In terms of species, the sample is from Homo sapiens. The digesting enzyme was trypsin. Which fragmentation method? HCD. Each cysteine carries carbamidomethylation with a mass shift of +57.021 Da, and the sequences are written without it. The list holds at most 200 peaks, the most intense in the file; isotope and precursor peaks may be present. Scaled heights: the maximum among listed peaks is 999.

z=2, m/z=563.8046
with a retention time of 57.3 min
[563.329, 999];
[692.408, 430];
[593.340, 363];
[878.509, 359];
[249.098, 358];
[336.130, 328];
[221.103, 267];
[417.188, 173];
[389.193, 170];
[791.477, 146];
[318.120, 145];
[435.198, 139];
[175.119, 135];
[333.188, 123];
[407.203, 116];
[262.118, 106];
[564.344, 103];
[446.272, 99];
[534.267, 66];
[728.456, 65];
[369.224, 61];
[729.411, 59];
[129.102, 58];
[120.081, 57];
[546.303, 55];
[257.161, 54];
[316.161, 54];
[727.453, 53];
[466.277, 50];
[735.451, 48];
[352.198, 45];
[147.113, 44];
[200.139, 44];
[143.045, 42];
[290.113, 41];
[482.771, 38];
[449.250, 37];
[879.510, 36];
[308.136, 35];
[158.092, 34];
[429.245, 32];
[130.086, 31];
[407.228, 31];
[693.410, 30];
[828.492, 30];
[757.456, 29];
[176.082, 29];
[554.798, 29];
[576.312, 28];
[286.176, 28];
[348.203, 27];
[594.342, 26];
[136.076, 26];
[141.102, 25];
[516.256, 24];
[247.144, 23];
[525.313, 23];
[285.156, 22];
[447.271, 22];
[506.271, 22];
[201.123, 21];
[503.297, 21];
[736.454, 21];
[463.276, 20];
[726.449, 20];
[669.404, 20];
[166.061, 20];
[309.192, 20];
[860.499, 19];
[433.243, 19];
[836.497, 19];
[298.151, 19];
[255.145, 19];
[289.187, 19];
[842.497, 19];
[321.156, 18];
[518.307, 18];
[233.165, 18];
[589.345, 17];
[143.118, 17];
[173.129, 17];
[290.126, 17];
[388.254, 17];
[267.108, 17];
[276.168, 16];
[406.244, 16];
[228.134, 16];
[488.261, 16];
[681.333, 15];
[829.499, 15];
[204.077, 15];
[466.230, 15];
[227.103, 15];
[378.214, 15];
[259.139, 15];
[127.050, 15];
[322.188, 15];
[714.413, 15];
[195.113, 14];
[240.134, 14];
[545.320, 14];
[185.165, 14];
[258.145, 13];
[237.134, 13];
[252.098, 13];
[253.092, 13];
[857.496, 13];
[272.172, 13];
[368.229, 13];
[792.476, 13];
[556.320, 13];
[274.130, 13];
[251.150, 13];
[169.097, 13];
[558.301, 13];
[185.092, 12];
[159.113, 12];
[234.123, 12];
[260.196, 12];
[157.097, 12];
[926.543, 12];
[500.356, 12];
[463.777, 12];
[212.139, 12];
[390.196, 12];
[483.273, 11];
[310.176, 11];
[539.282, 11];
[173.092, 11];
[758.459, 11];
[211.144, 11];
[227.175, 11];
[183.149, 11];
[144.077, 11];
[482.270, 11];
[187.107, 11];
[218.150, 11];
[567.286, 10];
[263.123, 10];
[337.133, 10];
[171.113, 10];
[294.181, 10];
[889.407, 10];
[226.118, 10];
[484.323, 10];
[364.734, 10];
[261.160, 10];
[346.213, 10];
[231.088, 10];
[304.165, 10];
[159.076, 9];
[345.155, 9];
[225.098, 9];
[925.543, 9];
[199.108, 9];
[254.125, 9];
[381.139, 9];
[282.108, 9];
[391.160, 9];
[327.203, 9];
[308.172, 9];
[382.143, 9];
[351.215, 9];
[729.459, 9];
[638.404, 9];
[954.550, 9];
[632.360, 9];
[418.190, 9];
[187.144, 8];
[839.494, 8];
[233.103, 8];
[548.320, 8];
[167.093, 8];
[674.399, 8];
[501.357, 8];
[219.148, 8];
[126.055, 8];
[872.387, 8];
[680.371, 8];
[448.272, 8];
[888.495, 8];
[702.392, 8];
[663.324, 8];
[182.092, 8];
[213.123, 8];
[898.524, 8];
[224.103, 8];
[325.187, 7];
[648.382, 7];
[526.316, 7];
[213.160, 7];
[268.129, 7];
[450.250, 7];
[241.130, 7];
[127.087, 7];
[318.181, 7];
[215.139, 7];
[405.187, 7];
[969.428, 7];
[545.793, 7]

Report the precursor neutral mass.
1125.595 Da [(m/z − 1.00728) × 2].

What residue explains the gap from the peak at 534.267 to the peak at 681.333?
Here the gap is 147.066, a match for phenylalanine (F) with its residue mass of 147.068.

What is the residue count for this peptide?
Residue count: 10.

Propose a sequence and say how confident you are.
[Gln->pyro-Glu]-QHSVVFIGTR 99%

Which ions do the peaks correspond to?
F immonium = 120.081, internal IG-CO = 143.118, y1-NH3 = 158.092, internal GT = 159.076, internal SV-CO = 159.113, internal SV-H2O = 169.097, internal IG = 171.113, y1 = 175.119, internal SV = 187.107, internal VF-CO = 219.148, a2 = 221.103, internal HS = 225.098, b2-H2O = 231.088, internal FI-CO = 233.165, internal VF = 247.144, b2 = 249.098, y2-NH3 = 259.139, internal FI = 261.160, y2 = 276.168, internal SVV = 286.176, a3 = 308.136, y3-NH3 = 316.161, b3-H2O = 318.120, internal FIG = 318.181, y3 = 333.188, b3 = 336.130, b3 iso1 = 337.133, internal VVF = 346.213, a4 = 407.203, b4-H2O = 417.188, b4-H2O iso1 = 418.190, y4-NH3 = 429.245, internal SVVF = 433.243, b4 = 435.198, y4 = 446.272, y4 iso1 = 447.271, y4 iso2 = 448.272, a5 = 506.271, b5-H2O = 516.256, b5 = 534.267, precursor-H2O 2+ = 554.798, y5-NH3 = 576.312, y5 = 593.340, y5 iso1 = 594.342, b6-H2O = 663.324, y6-H2O = 674.399, b6 = 681.333, y6 = 692.408, y6 iso1 = 693.410, y7 = 791.477, y7 iso1 = 792.476, y8-H2O = 860.499, y8 = 878.509, y8 iso1 = 879.510

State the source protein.
Plexin-A3 (PLXNA3, P51805), residues 424 to 433.

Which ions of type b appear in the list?
b2, b3, b4, b5 and b6.